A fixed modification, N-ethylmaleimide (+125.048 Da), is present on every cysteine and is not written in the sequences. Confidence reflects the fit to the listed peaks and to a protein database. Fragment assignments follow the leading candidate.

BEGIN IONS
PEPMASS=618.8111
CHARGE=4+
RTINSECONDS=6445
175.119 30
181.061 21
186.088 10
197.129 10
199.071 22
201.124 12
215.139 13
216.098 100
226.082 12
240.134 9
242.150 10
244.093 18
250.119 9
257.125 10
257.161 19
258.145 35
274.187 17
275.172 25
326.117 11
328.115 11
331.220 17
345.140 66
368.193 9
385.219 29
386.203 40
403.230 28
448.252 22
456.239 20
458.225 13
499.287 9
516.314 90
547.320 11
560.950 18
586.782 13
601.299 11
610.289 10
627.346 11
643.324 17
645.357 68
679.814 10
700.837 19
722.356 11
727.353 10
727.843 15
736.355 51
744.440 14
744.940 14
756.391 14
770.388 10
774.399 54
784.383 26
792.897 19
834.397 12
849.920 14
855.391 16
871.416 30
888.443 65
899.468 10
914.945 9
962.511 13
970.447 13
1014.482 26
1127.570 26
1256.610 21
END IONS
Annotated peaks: 275.172 = y2 +QK, 403.230 = y3 +Q, 516.314 = y4 +L, 645.357 = y5 +E, 774.399 = y6 +E, 888.443 = y7 +N, 216.098 = b2 +SQ, 345.140 = b3 +E, 458.225 = b4 +I, 586.782 = b10^2, 643.324 = b11^2 +I, 700.837 = b12^2 +D, 736.355 = b13^2 +A, 792.897 = b14^2 +L, 849.920 = b15^2 +N, 257.161 = y2-18, 258.145 = y2-17, 385.219 = y3-18, 386.203 = y3-17, 499.287 = y4-17, 627.346 = y5-18, 756.391 = y6-18, 871.416 = y7-17, 199.071 = b2-17, 328.115 = b3-17, 727.353 = b13-18^2, 727.843 = b13-17^2, 784.383 = b14-17^2, 970.447 = b17-17^2, 226.082 = internal-NE-18, 242.150 = internal-LQ, 244.093 = internal-NE, 257.125 = internal-QQ
Possible sequences:
  SQEIDNKNKDIDALNEELQQK - 99%
Modified residues: none
Elemental formula: C102H170N30O41
Explained intensity: 68%
From protein: Kinesin heavy chain (Khc, P17210)
Residues: 522-542
Observed mass: 2471.215 Da
Residues the ladder does not order: S1-Q2, D5-D10, Q20-K21

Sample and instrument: The analysed material came from Drosophila melanogaster. Sample conditions: strain: S2R+; material: cells; genotype: control knockdown (lacZ dsRNA). The proteins underwent trypsin digestion. Which instrument and fragmentation? Q Exactive Plus and HCD.